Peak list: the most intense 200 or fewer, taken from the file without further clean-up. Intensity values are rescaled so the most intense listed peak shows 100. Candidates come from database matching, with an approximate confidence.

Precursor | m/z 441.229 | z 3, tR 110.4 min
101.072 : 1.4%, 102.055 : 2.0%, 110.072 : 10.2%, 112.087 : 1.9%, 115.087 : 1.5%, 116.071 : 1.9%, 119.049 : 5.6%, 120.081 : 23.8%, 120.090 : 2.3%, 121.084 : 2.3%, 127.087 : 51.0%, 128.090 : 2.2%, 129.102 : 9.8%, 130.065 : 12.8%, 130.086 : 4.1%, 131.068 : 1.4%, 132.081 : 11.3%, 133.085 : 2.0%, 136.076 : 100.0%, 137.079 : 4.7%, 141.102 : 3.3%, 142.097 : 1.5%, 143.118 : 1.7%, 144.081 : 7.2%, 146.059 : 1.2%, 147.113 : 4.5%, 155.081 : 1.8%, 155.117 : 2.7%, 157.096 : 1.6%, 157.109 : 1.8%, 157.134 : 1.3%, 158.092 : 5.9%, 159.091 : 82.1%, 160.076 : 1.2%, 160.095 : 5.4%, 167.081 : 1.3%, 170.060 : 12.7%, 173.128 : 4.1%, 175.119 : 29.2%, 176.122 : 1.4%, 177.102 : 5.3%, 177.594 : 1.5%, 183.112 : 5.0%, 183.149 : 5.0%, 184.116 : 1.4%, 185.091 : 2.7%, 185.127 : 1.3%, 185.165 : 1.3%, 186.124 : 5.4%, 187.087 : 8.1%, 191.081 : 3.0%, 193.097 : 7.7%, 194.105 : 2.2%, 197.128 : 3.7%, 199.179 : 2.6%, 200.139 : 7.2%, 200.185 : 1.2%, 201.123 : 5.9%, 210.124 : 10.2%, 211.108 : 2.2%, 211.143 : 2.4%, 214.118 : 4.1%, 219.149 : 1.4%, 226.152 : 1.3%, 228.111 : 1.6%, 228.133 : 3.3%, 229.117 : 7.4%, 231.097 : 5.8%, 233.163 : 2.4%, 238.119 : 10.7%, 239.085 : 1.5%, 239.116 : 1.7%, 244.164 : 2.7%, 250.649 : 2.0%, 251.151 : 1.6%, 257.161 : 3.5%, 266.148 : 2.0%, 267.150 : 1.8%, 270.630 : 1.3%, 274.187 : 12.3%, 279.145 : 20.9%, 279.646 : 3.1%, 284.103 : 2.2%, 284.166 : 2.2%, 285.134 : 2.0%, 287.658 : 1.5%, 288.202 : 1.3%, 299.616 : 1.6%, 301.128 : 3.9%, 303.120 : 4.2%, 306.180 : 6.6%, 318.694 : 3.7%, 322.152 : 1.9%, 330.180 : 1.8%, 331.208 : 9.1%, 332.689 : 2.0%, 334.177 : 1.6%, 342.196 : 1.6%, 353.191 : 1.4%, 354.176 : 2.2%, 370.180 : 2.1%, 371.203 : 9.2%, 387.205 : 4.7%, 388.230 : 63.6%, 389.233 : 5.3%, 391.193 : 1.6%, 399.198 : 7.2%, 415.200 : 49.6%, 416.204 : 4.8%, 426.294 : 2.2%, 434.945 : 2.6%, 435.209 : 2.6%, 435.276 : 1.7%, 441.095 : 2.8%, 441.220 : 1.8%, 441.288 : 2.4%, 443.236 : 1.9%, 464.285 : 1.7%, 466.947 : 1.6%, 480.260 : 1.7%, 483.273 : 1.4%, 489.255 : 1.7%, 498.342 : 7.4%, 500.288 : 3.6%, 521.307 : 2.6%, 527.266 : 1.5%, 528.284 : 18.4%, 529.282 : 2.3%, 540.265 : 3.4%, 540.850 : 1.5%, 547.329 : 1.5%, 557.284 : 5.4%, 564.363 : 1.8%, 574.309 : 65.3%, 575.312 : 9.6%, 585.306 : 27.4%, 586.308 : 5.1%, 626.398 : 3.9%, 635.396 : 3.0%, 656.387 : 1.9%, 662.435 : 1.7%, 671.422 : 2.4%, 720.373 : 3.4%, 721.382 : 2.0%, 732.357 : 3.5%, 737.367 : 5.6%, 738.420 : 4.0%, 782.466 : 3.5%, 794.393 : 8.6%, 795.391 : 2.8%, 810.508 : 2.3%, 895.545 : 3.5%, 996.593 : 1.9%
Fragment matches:
ion	m/z
y1 +R	175.119
y2 +V	274.187
y3 +N	388.230
y4 +W	574.309
y4^2+	287.658
y5 +Y	737.367
y6 +G	794.393
b1 +[Carbamidomethyl]-P	155.081
b3 +M[Oxidation]I	415.200
b4 +L	528.284
b5 +G	585.306
y1-H2O	157.109
y1-NH3	158.092
y2-NH3	257.161
y3-NH3	371.203
y4-NH3	557.284
y4-NH3^2+	279.145
b2-CH4SO	238.119
b2-H2O	284.103
b4-CH4SO	464.285
b5-CH4SO	521.307
a1	127.087
a3	387.205
a4	500.288
internal NV-CO	186.124
internal NV	214.118
internal WN	301.128
internal LGY	334.177
Imm-R-NH3	112.087
Imm-Y	136.076
Imm-W	159.091
a1 M+1	128.090
Imm-Y M+1	137.079
Imm-W M+1	160.095
y1 M+1	176.122
y4-NH3^2+ M+1	279.646
y3 M+1	389.233
b3 M+1	416.204
y4 M+1	575.312
b5 M+1	586.308
y6 M+1	795.391
Proposed peptide: [Carbamidomethyl]-PM[Oxidation]ILGYWNVR, 75%; or [Carbamidomethyl]-P[Oxidation]MILGYWNVR, 15%
Taxon: Mus musculus

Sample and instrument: The sample derives from Mus musculus. Sample details: genotype: wild type; material: bladder; extract: integral membrane fraction (carbonate-extracted); time: adult. enzyme=trypsin.